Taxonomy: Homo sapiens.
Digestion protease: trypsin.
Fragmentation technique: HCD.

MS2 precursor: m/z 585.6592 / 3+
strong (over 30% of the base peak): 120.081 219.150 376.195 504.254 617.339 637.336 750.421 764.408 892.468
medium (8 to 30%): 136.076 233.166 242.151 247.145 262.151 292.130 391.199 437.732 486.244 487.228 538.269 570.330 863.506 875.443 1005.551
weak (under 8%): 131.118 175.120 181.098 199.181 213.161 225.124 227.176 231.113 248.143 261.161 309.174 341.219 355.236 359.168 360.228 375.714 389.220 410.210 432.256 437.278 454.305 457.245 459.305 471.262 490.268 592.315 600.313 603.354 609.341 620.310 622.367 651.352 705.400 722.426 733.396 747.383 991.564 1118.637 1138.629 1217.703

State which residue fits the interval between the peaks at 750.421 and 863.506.
The separation is 113.085, consistent with leucine or isoleucine (L/I) at residue mass 113.084.

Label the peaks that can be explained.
[(175.120, "y1"), (262.151, "y2"), (376.195, "y3"), (504.254, "y4"), (617.339, "y5"), (309.174, "y5^2+"), (764.408, "y6"), (892.468, "y7"), (1005.551, "y8"), (1118.637, "y9"), (1217.703, "y10"), (247.145, "b2"), (410.210, "b3"), (538.269, "b4"), (637.336, "b5"), (750.421, "b6"), (863.506, "b7"), (991.564, "b8"), (1138.629, "b9"), (359.168, "y3-NH3"), (486.244, "y4-H2O"), (487.228, "y4-NH3"), (600.313, "y5-NH3"), (747.383, "y6-NH3"), (875.443, "y7-NH3"), (437.732, "y7-H2O^2+"), (620.310, "b5-NH3"), (733.396, "b6-NH3"), (219.150, "a2"), (609.341, "a5"), (722.426, "a6"), (199.181, "internal LI-CO"), (213.161, "internal VL"), (227.176, "internal LI"), (233.166, "internal FL-CO"), (242.151, "internal IQ"), (261.161, "internal FL"), (292.130, "internal YQ"), (341.219, "internal QVL"), (355.236, "internal LIQ"), (389.220, "internal IQF"), (391.199, "internal VYQ"), (454.305, "internal QVLI"), (490.268, "internal VYQV"), (120.081, "imm(F)"), (136.076, "imm(Y)")]

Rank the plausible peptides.
#1 FVYQVLIQFLQNSR (firm)